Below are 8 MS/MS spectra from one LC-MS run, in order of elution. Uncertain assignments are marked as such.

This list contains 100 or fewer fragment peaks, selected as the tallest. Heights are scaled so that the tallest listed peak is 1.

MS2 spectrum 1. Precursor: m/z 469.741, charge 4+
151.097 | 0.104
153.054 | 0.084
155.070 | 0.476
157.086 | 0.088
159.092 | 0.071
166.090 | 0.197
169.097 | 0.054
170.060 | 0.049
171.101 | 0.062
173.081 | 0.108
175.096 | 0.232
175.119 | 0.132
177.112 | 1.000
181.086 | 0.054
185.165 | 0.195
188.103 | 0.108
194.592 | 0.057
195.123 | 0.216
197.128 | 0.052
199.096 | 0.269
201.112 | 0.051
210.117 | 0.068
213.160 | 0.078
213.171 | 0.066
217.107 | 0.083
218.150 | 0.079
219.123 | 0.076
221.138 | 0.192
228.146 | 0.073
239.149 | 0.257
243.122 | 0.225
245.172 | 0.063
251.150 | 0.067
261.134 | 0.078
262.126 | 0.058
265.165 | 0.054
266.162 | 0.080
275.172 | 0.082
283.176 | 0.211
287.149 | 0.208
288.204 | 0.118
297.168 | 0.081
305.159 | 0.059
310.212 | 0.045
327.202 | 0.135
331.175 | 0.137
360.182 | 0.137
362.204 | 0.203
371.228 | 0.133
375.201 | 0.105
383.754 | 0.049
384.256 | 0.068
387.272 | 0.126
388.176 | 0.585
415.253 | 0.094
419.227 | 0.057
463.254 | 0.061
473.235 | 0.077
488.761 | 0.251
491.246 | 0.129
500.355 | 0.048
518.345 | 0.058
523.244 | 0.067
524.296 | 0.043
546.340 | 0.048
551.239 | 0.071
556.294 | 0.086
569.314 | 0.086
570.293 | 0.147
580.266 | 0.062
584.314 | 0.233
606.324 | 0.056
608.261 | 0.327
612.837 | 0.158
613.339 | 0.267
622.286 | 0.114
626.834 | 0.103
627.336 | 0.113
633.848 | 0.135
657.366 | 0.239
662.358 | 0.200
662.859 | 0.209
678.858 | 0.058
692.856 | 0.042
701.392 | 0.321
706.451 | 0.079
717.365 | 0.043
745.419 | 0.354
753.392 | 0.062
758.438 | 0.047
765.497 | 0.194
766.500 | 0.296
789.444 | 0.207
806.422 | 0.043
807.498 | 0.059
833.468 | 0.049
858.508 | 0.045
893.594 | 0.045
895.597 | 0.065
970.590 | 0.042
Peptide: RAC(cam)YGVLRYIMESGAK as its M+2 isotope
Probability: 0.99
Identified fragments: b3++ at 194.592; y2 at 218.150; b2 at 228.146; y3 at 275.172; a3 at 360.182; y4 at 362.204; b3 at 388.176; y5-H2O at 473.235; b8++ at 488.761; y5 at 491.246; a4 at 523.244; int LRYI at 546.340; b4 at 551.239; b9++ at 570.293; a5 at 580.266; y10++ at 584.314; b5 at 608.261; y6 at 622.286; b10++ at 626.834; b10++ iso1 at 627.336; y11++ at 633.848; y12++ at 662.358; y12++ iso1 at 662.859; y7-H2O at 717.365

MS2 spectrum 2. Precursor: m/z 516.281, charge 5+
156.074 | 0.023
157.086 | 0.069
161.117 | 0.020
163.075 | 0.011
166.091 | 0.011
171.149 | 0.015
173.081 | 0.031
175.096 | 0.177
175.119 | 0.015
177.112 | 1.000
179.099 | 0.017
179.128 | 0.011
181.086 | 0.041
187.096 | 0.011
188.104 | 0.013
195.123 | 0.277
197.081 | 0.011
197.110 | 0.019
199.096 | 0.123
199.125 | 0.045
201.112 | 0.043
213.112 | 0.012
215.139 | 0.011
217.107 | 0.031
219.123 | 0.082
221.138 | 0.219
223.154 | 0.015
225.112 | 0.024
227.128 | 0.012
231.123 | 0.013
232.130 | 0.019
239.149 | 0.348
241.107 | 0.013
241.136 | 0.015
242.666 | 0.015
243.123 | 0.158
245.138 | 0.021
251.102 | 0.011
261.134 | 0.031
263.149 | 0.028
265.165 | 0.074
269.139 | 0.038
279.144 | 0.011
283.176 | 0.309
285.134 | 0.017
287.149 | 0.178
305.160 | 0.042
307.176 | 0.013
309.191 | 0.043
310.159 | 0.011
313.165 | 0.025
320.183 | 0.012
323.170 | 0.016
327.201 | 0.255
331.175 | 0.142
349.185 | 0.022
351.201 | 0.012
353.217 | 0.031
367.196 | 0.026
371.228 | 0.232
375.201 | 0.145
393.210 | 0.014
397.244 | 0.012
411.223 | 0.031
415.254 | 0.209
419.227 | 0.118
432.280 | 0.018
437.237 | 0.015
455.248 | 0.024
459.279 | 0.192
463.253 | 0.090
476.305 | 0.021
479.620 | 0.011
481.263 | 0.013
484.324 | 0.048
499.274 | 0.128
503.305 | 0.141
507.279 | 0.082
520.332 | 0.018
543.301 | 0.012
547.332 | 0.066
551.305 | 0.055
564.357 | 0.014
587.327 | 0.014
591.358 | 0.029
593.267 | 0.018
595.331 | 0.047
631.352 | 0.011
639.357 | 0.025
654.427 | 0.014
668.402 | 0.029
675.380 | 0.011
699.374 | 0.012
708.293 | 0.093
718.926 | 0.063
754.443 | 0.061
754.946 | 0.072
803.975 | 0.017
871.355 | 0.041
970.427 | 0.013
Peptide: GRSYEDYVVATGFARHLAVPLVR as its M+1 isotope
Probability: 0.90
Identified fragments: y1 at 175.119; y4++ at 242.666; y13+++ at 479.620; y4 at 484.324; b5 at 593.267; y6 at 654.427; y12++ at 668.402; b6 at 708.293; y13++ at 718.926; y14++ at 754.443; y14++ iso1 at 754.946; y15++ at 803.975; b7 at 871.355; b8 at 970.427

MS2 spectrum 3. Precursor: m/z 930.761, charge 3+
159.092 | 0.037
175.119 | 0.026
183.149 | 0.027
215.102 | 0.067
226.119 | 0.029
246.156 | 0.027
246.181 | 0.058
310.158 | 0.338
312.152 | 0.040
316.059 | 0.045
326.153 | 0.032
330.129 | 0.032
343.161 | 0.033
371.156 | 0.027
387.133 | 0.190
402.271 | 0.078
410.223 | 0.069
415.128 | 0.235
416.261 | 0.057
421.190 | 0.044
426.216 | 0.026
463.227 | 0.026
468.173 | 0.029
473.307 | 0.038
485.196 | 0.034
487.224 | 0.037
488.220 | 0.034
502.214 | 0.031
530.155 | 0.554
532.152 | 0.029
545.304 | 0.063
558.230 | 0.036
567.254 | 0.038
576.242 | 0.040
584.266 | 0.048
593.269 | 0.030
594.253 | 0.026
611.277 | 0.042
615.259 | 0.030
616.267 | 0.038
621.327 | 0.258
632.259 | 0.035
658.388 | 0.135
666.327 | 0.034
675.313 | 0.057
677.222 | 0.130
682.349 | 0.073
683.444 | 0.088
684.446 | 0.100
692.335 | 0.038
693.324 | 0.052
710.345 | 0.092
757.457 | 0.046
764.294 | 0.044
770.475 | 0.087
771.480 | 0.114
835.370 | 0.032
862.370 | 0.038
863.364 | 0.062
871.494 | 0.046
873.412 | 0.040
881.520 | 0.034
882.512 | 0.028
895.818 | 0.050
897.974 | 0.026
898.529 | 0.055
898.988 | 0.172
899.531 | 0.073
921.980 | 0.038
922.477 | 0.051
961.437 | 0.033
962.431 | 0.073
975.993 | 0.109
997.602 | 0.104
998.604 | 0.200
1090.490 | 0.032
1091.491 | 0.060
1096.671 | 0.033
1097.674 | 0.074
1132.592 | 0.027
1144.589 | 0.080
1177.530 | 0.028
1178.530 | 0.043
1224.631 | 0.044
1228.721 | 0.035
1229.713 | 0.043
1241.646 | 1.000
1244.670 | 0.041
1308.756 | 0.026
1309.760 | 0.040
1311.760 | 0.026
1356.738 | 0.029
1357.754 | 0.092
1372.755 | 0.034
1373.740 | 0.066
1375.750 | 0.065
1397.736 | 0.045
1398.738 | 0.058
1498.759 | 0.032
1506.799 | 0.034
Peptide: C(pyrocam)GDVDFYPNGPSTGVPGSENVIEAVAR
Probability: 0.70
Identified fragments: y1 at 175.119; y2 at 246.156; b3 at 316.059; int DVD at 330.129; int ENV at 343.161; int PGSE at 371.156; a4 at 387.133; b4 at 415.128; y4 at 416.261; int PGSEN at 485.196; b5 at 530.155; y5 at 545.304; int PGSENV at 584.266; y12++ at 621.327; y6 at 658.388; b6 at 677.222; y7 at 757.457; y8 at 871.494; y20++ at 975.993; y11 at 1144.589; y12-NH3 at 1224.631; y12 at 1241.646; y14 at 1397.736; y14 iso1 at 1398.738

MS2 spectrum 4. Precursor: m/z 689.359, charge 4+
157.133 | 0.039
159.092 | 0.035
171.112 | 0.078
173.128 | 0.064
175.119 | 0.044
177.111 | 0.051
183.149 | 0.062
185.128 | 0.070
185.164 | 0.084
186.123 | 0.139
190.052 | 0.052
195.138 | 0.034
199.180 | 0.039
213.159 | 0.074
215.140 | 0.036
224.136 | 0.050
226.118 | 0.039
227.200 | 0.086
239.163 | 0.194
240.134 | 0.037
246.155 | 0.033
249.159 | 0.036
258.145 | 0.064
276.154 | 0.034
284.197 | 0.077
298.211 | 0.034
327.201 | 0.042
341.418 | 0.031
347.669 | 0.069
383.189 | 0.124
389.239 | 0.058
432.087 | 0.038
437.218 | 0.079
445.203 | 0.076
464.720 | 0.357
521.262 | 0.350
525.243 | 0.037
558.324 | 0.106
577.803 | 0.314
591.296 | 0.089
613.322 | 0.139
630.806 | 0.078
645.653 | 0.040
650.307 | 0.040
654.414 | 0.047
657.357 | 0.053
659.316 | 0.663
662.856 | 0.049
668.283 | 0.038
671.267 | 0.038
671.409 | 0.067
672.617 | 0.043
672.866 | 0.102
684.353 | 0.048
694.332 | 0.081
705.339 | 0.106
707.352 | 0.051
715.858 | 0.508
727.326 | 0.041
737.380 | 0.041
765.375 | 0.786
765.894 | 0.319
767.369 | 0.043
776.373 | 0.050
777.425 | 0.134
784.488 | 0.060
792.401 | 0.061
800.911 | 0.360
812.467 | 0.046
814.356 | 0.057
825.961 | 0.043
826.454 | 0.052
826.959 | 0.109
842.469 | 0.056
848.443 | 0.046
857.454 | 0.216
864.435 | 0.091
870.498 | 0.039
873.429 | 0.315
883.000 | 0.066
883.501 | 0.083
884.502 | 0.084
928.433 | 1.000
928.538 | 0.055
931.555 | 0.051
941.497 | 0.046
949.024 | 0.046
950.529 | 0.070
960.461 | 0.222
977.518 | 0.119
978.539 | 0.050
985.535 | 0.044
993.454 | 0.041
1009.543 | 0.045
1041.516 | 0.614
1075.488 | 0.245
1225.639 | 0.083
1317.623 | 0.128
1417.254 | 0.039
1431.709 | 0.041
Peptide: (cam)-M(ox)RYVAAYLLAVLGGKDSPANSDLEK
Probability: 0.35
Identified fragments: int LA-CO at 157.133; int VA at 171.112; int LA at 185.128; int VL-CO at 185.164; int GK at 186.123; int VL at 213.159; y2-H2O at 258.145; y2 at 276.154; int LAV at 284.197; int LLA at 298.211; int VLGG at 327.201; b5++ at 347.669; b6++ at 383.189; y3 at 389.239; y8++ at 437.218; b7++ at 464.720; b8++ at 521.262; b9++ at 577.803; y5 at 591.296; b10++ at 613.322; y12++ at 630.806; y13-H2O++ at 650.307; y13++ at 659.316; b11++ at 662.856; b5 at 694.332; y6 at 705.339; y14++ at 715.858; a6 at 737.380; b6 at 765.375; y7 at 776.373; y16-NH3++ at 792.401; y16++ at 800.911; y17-H2O++ at 848.443; y17++ at 857.454; b7-CH4SO at 864.435; y8 at 873.429; b7 at 928.433; b17++ at 941.497; y9 at 960.461; b8-CH4SO at 977.518; b8 at 1041.516; y10 at 1075.488; b10 at 1225.639; y13 at 1317.623

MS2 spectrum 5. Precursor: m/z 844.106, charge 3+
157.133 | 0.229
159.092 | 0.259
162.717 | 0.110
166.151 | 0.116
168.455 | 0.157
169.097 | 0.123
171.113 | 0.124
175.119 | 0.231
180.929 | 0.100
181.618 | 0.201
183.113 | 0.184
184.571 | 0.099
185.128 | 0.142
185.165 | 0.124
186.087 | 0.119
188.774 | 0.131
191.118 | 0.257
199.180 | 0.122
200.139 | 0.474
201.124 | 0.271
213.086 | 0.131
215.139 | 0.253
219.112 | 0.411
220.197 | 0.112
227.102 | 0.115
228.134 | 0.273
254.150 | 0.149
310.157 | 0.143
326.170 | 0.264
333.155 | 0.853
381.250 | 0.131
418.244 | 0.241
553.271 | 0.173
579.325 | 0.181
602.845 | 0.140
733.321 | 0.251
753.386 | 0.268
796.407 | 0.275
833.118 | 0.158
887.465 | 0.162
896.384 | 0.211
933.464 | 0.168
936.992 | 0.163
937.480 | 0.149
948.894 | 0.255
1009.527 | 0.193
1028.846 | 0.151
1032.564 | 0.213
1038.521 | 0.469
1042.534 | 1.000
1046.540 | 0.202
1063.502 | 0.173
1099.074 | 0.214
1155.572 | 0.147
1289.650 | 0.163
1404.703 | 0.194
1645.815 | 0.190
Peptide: FANIPDIIELDHLTVSGDVTFGR as its M+1 isotope
Probability: 0.90
Identified fragments: y1 at 175.119; a2 at 191.118; b2 at 219.112; int IPD at 326.170; b3 at 333.155; y5 at 579.325; b7-H2O at 753.386; y9 at 937.480; y10 at 1038.521; y19++ at 1042.534; y20++ at 1099.074; y15 at 1645.815

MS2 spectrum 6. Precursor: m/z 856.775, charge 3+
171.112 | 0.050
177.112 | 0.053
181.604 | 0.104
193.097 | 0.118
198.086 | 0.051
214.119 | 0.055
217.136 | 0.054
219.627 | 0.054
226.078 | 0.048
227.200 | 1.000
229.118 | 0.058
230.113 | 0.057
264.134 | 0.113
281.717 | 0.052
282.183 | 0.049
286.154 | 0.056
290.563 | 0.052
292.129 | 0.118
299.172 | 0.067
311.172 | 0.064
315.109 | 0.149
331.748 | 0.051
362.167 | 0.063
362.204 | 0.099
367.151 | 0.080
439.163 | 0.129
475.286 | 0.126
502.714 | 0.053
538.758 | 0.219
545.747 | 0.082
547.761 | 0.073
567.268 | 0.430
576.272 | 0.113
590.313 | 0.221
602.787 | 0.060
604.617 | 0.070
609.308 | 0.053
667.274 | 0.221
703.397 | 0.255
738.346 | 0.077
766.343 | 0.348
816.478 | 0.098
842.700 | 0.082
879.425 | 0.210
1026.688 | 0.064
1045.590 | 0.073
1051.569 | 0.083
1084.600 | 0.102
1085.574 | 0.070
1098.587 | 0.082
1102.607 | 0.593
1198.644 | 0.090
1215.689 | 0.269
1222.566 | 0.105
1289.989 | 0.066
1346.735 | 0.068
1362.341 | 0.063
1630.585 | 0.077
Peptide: (cam)-YAM(ox)LDVLNTGAMIGQTLIDLTNK
Probability: 0.70
Identified fragments: int IG at 171.112; y3++ at 181.604; a1 at 193.097; int LD at 229.118; int QT at 230.113; a2 at 264.134; b2 at 292.129; int IGQ at 299.172; y3 at 362.204; b3 at 439.163; y4 at 475.286; y5 at 590.313; b5 at 667.274; y6 at 703.397; a6 at 738.346; b6 at 766.343; y7 at 816.478; b7 at 879.425; y9 at 1045.590; y10-H2O at 1084.600; y10-NH3 at 1085.574; y10 at 1102.607; y11 at 1215.689; b11 at 1222.566; y12 at 1346.735

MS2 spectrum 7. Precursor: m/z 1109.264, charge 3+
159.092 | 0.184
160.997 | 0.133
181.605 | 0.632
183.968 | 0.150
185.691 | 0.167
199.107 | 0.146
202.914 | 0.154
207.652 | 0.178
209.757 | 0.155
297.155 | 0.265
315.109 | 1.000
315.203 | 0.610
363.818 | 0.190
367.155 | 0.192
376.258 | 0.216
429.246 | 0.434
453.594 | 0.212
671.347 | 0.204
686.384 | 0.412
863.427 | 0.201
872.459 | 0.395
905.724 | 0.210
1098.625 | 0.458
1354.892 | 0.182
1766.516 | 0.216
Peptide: VNTVAWSPN(deam)SLLVASGSLDTTIIIWSVANPAK
Probability: 0.40
Lower-ranked matches: VNTVAWSPNSLLVASGSLDTTIIIWSVANPAK as its M+1 isotope (confidence 0.20)
The extra dalton could be deamidation or an isotope peak.
Identified fragments (best match): Imm-W at 159.092; b3-H2O at 297.155; y3 at 315.203; y4 at 429.246; b6 at 671.347; y7 at 686.384; y8 at 872.459; y10 at 1098.625

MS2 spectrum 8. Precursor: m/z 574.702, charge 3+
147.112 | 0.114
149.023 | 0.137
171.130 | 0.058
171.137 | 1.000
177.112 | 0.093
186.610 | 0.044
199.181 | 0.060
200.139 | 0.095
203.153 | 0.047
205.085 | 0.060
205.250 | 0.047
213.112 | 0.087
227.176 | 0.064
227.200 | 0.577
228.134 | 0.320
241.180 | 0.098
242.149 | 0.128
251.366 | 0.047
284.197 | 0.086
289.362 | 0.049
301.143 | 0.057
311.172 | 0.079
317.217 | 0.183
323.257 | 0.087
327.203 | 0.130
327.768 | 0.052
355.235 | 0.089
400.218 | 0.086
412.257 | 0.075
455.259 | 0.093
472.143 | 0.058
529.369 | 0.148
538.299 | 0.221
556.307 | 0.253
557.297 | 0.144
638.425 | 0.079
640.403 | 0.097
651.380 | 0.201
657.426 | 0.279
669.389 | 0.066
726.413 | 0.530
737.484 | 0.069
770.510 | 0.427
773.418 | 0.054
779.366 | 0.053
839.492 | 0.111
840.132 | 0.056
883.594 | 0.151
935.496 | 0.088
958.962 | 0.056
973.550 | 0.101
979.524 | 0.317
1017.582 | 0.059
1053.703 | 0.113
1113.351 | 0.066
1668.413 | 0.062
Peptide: (cam)-VAVQTLGLLLQLVAVK
Probability: 0.75
Identified fragments: y1 at 147.112; int LL-CO at 199.181; a2 at 200.139; int LL at 227.176; b2 at 228.134; int LQ at 242.149; int LGL at 284.197; y3 at 317.217; b3 at 327.203; int LLQ at 355.235; int AVQT at 400.218; int QLVA at 412.257; b4 at 455.259; y5 at 529.369; b5-H2O at 538.299; b5 at 556.307; y6-NH3 at 640.403; b6-H2O at 651.380; y6 at 657.426; b6 at 669.389; b7 at 726.413; y7 at 770.510; b8 at 839.492; y8 at 883.594; y10 at 1053.703

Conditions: The sample comes from Drosophila melanogaster. Recorded for this sample: material: ovary; extract: streptavidin-enriched biotinylated peptides. For digestion, trypsin was used. Peptides were fragmented with HCD and the spectra were recorded on Orbitrap Eclipse.